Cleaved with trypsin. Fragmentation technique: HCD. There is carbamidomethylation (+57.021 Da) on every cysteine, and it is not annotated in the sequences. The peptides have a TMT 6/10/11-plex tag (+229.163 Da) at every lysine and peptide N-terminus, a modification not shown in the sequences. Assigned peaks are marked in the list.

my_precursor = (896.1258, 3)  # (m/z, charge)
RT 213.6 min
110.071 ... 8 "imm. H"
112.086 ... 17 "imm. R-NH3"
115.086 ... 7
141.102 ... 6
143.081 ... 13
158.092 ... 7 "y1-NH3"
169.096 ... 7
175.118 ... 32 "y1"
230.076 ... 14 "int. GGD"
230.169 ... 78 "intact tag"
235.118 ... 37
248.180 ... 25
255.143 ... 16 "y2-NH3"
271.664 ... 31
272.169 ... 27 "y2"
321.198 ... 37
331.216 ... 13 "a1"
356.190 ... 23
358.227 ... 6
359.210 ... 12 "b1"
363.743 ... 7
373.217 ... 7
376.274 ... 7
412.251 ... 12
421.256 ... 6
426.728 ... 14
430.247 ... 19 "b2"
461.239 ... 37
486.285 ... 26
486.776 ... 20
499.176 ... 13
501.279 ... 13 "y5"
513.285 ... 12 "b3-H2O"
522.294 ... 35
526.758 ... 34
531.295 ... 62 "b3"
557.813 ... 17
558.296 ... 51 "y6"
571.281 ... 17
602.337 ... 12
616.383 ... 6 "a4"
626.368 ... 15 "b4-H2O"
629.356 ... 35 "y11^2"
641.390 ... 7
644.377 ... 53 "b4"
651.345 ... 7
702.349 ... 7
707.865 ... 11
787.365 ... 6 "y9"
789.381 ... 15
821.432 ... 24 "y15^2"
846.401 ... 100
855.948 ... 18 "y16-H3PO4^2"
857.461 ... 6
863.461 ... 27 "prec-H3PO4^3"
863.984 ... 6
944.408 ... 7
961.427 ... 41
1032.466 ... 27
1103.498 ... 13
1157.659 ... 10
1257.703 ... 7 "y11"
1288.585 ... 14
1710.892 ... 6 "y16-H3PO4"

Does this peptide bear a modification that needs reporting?
Yes. Modification(s): phosphorylation on S7.

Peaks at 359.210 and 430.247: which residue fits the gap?
The spacing comes out at 71.037. That corresponds to alanine (A), residue mass 71.037.

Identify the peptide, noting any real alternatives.
EATLPHS[+79.9663]PTADKLGGDGGTAPR [0.98]